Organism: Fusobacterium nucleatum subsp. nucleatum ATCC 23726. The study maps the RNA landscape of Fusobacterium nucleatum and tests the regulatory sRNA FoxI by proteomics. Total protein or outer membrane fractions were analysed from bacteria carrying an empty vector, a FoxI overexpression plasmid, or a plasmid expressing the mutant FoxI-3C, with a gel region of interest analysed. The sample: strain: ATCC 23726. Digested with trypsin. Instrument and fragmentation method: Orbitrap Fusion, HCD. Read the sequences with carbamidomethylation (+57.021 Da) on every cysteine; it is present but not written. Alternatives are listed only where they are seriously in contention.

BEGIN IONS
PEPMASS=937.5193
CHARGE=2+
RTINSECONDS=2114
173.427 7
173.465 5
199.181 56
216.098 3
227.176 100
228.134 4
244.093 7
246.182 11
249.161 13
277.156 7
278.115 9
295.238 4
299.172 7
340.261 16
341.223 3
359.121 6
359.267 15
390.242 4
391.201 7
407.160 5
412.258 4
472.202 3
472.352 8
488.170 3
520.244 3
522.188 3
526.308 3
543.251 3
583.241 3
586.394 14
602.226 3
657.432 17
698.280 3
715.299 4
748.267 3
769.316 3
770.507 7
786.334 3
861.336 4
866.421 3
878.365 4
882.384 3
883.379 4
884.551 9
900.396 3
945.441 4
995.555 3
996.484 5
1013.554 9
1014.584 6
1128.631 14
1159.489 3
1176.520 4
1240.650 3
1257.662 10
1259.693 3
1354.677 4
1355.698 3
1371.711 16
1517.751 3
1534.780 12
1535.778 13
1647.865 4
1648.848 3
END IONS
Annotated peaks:
y2: 246.18
y3: 359.27
y4: 472.35
y5: 586.39
y6: 657.43
y8: 884.55
y10: 1128.63
y11: 1257.66
y12: 1371.71
y13: 1534.78
y14: 1647.87
b2: 227.18
b3: 340.26
y11-NH3: 1240.65
y12-NH3: 1354.68
y13-NH3: 1517.75
a2: 199.18
internal NE-CO: 216.10
internal NL: 228.13
internal NE: 244.09
internal IY-CO: 249.16
internal IY: 277.16
internal YN: 278.12
internal NLA: 299.17
internal NED: 359.12
internal LIY: 390.24
internal IYN: 391.20
internal YNE: 407.16
internal LANI: 412.26
internal DENL: 472.20
internal IYNE: 520.24
internal YNED: 522.19
y13 isotope: 1535.78
Proposed peptides:
1. ILIYNEDENLANILVK (99%)
Calculated monoisotopic mass: 1873.0197 Da
Matched intensity: 77%
Protein: Threonine/alanine tRNA ligase second additional domain protein (HMPREF0397_2077, D5RFU2)
Residues: 285-300
Observed mass: 1873.024 Da
Order taken from the database: D7-E8, N9-L10, V15-K16